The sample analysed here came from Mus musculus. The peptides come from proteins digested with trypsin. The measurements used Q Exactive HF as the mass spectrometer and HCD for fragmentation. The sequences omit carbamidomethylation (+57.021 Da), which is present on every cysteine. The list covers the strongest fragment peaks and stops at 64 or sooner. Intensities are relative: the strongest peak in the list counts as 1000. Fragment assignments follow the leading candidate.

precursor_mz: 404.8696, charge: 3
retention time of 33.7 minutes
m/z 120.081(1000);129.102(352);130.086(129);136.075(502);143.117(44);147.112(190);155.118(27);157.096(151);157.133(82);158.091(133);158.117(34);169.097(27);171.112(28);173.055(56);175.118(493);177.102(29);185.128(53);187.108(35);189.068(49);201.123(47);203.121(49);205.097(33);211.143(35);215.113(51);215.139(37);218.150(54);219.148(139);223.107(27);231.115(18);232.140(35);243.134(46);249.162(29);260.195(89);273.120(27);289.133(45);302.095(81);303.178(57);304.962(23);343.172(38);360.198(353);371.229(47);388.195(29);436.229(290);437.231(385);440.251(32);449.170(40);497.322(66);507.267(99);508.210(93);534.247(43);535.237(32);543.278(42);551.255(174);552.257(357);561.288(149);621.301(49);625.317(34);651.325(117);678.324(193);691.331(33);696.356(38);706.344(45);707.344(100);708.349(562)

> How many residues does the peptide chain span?
Number of residues: 11.

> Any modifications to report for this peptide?
None.

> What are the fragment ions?
120.081	imm(F)
136.075	imm(Y)
158.091	y1-NH3+
175.118	y1+
303.178	y3+
343.172	y4-NH3+
360.198	y4+
371.229	b3+
507.267	y5+
534.247	y10-NH3++
543.278	b5+
706.344	b6+

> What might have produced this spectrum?
#1 KLEDGYFGGAR (99%)